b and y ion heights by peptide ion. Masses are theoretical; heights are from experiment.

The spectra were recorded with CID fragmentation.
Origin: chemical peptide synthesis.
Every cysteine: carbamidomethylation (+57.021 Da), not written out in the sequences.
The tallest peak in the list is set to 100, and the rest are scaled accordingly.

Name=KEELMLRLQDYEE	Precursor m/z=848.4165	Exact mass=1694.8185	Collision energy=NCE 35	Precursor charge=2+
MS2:
258.145[2] b2
277.103[1] y2
387.187[2] b3
440.166[5] y3
450.752[1] b7 2+
500.271[3] b4
507.294[1] b8 2+
533.264[1] y8 2+
555.193[4] y4
571.324[5] b9 2+
598.784[1] y9 2+
628.837[38] b10 2+
631.312[6] b5
655.326[1] y10 2+
683.252[5] y5
710.369[36] b11 2+
719.848[2] y11 2+
744.396[10] b6
774.890[100] b12 2+
784.369[11] y12 2+
796.336[6] y6
900.497[17] b7
952.437[22] y7
1013.581[16] b8
1065.521[23] y8
1141.640[28] b9
1196.562[20] y9
1256.667[32] b10
1309.646[12] y10
1419.730[6] b11
1438.688[16] y11
1548.773[1] b12
1567.731[13] y12

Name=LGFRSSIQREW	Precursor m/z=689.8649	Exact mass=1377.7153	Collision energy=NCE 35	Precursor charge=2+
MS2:
205.097[3] y1
281.161[1] b5 2+
318.181[3] b3
324.677[1] b6 2+
334.140[1] y2
366.195[1] y5 2+
381.219[3] b7 2+
409.711[1] y6 2+
445.248[3] b8 2+
453.227[1] y7 2+
474.282[28] b4
490.241[16] y3
523.299[100] b9 2+
531.278[8] y8 2+
561.314[8] b5
587.820[76] b10 2+
604.812[13] y9 2+
618.299[25] y4
633.323[12] y10 2+
648.346[15] b6
731.383[20] y5
761.430[40] b7
818.416[34] y6
889.489[50] b8
905.448[93] y7
1045.590[9] b9
1061.549[1] y8
1174.633[2] b10
1208.617[1] y9
1265.639[1] y10

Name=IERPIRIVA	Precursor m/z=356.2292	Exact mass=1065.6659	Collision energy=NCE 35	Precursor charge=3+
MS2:
189.123[1] y2
200.121[1] b3 2+
229.658[1] y4 2+
243.134[2] b2
286.200[1] y5 2+
302.207[1] y3
305.190[1] b5 2+
334.726[1] y6 2+
383.240[2] b6 2+
399.235[1] b3
412.777[21] y7 2+
439.782[5] b7 2+
458.309[1] y4
477.298[100] y8 2+
489.316[21] b8 2+
496.288[1] b4
571.393[1] y5
668.445[1] y6
765.473[1] b6

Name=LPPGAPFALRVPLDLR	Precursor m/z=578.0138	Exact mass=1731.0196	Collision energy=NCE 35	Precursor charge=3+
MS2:
175.119[1] y1
202.119[1] y3 2+
211.144[9] b2
258.661[1] y4 2+
288.203[16] y2
307.187[1] y5 2+
308.197[1] b3
365.218[1] b4
403.230[1] y3
434.772[1] y7 2+
436.255[2] b5
491.314[1] y8 2+
516.314[1] y4
526.832[1] y9 2+
533.308[1] b6
600.367[1] y10 2+
608.864[1] b12 2+
613.367[1] y5
648.893[4] y11 2+
665.406[1] b13 2+
680.377[1] b7
684.411[1] y12 2+
712.922[5] y13 2+
722.919[28] b14 2+
751.414[1] b8
761.449[100] y14 2+
779.461[1] b15 2+
809.975[3] y15 2+
864.498[1] b9
868.536[1] y7
981.620[1] y8
1020.599[1] b10
1052.657[1] y9
1119.667[1] b11
1296.779[1] y11

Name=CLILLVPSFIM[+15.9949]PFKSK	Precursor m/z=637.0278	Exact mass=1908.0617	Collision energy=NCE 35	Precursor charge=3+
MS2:
234.145[1] y2
255.158[1] y4 2+
274.122[12] b2
362.240[1] y3
377.202[1] y6 2+
387.206[18] b3
433.744[1] y7 2+
500.290[5] b4
507.278[1] y8 2+
509.308[1] y4
550.794[1] y9 2+
599.320[25] y10 2+
606.361[4] y5
613.374[5] b5
648.855[18] y11 2+
705.397[33] y12 2+
712.443[2] b6
753.396[3] y6
761.939[77] y13 2+
809.495[1] b7
818.481[100] y14 2+
838.469[1] b14 2+
866.480[1] y7
875.023[2] y15 2+
881.985[1] b15 2+
896.527[1] b8
1013.549[1] y8
1043.596[1] b9
1100.581[1] y9
1156.680[1] b10
1197.634[5] y10
1296.702[1] y11
1303.715[1] b11
1409.786[1] y12

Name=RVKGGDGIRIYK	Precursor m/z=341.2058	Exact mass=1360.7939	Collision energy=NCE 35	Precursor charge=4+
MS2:
128.762[58] b3 3+
147.113[12] y1
147.769[1] b4 3+
192.640[2] b3 2+
205.119[1] b6 3+
212.134[17] y3 2+
221.150[11] b4 2+
224.126[1] b7 3+
231.487[1] y5 3+
249.661[4] b5 2+
250.494[2] y6 3+
256.177[49] b2
261.821[1] b8 3+
290.184[4] y4 2+
307.174[31] b6 2+
307.843[17] y8 3+
310.176[8] y2
313.854[77] b9 3+
326.850[51] y9 3+
335.685[1] b7 2+
346.726[3] y5 2+
351.549[24] b10 3+
369.549[5] y10 3+
375.237[66] y6 2+
384.272[50] b3
392.227[7] b8 2+
402.572[7] y11 3+
405.903[100] b11 3+
423.260[10] y3
432.751[48] y7 2+
441.293[2] b4
461.261[44] y8 2+
470.278[15] b9 2+
489.772[91] y9 2+
498.315[2] b5
526.820[27] b10 2+
579.361[4] y4
603.354[8] y11 2+
608.352[1] b11 2+
613.342[1] b6
670.363[1] b7
692.445[1] y5
749.467[1] y6
864.494[1] y7
978.537[1] y9

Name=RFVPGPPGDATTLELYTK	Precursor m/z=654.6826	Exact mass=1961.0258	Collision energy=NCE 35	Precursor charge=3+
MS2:
202.126[1] b3 2+
248.160[9] y2
250.653[1] b4 2+
262.658[1] y4 2+
279.163[1] b5 2+
304.177[2] b2
327.690[9] b6 2+
376.216[3] b7 2+
383.721[1] y6 2+
403.245[70] b3
411.224[29] y3
434.245[5] y7 2+
462.240[9] b9 2+
484.769[9] y8 2+
497.759[30] b10 2+
500.298[2] b4
520.287[3] y9 2+
524.308[20] y4
548.283[23] b11 2+
557.319[53] b5
577.801[2] y10 2+
598.807[18] b12 2+
606.311[3] y11 2+
653.350[1] y5
654.838[2] y12 2+
703.364[19] y13 2+
719.870[39] b14 2+
731.875[1] y14 2+
751.425[1] b7
766.435[35] y6
776.412[68] b15 2+
780.401[100] y15 2+
808.446[4] b8
829.935[2] y16 2+
867.482[42] y7
903.470[1] y17 2+
923.473[9] b9
968.530[25] y8
994.510[7] b10
1039.567[7] y9
1095.558[3] b11
1154.594[3] y10
1196.606[1] b12
1211.615[3] y11
1308.668[12] y12
1309.690[8] b13

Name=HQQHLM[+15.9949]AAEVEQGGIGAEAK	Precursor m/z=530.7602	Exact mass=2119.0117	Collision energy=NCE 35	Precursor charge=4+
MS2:
147.113[1] y1
177.752[1] b4 3+
215.447[2] b5 3+
218.150[2] y2
238.129[1] y5 2+
266.125[1] b2
288.138[3] b7 3+
294.671[3] y6 2+
323.182[2] y7 2+
347.193[4] y3
351.693[4] y8 2+
354.831[1] b9 3+
387.854[4] b10 3+
415.722[34] y9 2+
418.230[7] y4
430.868[37] b11 3+
467.222[6] b8 2+
473.554[35] b12 3+
475.251[48] y5
480.243[7] y10 2+
492.561[52] b13 3+
511.569[100] b14 3+
549.263[43] b15 3+
568.270[15] b16 3+
576.286[1] y17 3+
581.277[48] b10 2+
588.335[10] y6
591.949[6] b17 3+
594.299[3] y12 2+
629.817[6] y13 2+
634.964[6] b18 3+
644.326[1] b5
645.357[51] y7
645.798[51] b11 2+
661.658[2] y19 3+
702.378[41] y8
709.828[18] b12 2+
738.338[8] b13 2+
738.854[8] y15 2+
766.849[50] b14 2+
791.362[1] b6
830.437[9] y9
862.399[1] b7
933.436[1] b8
951.942[1] b18 2+
959.479[1] y10
987.460[1] b19 2+
1290.590[1] b11

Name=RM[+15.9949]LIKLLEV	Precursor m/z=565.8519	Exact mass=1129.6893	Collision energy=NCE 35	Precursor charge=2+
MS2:
247.129[8] y2
301.200[4] y5 2+
304.144[11] b2
329.707[4] b5 2+
357.742[4] y6 2+
360.213[6] y3
386.249[12] b6 2+
414.284[2] y7 2+
417.228[14] b3
442.791[27] b7 2+
473.297[4] y4
487.801[19] y8 2+
507.312[100] b8 2+
530.312[74] b4
601.392[9] y5
658.407[16] b5
714.476[3] y6
771.491[15] b6
827.560[2] y7
884.575[30] b7
1013.618[3] b8

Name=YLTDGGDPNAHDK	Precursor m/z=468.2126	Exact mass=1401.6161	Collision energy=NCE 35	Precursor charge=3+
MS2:
147.113[1] y1
200.103[1] y3 2+
262.140[1] y2
277.155[12] b2
341.169[32] y6 2+
378.202[2] b3
398.683[1] y7 2+
399.199[1] y3
427.194[1] y8 2+
455.704[9] y9 2+
470.236[1] y4
493.229[1] b4
513.218[8] y10 2+
550.251[1] b5
563.742[100] y11 2+
571.249[1] b11 2+
584.279[1] y5
607.272[1] b6
620.284[4] y12 2+
628.763[1] b12 2+
681.331[2] y6
722.299[4] b7
796.358[1] y7
853.380[1] y8
910.401[1] y9
1025.428[1] y10

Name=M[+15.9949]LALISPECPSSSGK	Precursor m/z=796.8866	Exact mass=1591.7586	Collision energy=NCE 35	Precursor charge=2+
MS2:
261.127[9] b2
291.166[1] y3
332.164[13] b3
378.198[1] y4
426.182[1] y8 2+
445.248[19] b4
465.230[1] y5
474.708[1] y9 2+
518.224[1] y10 2+
558.332[27] b5
562.283[7] y6
574.766[1] y11 2+
631.308[1] y12 2+
645.364[14] b6
666.827[2] y13 2+
722.314[5] y7
723.369[2] y14 2+
742.417[2] b7
851.356[1] y8
871.459[3] b8
948.409[49] y9
1031.490[6] b9
1035.441[100] y10
1128.543[1] b10
1148.525[34] y11
1215.575[1] b11
1261.609[14] y12
1302.607[1] b12
1332.646[7] y13
1389.639[1] b13
1445.730[1] y14
1446.660[2] b14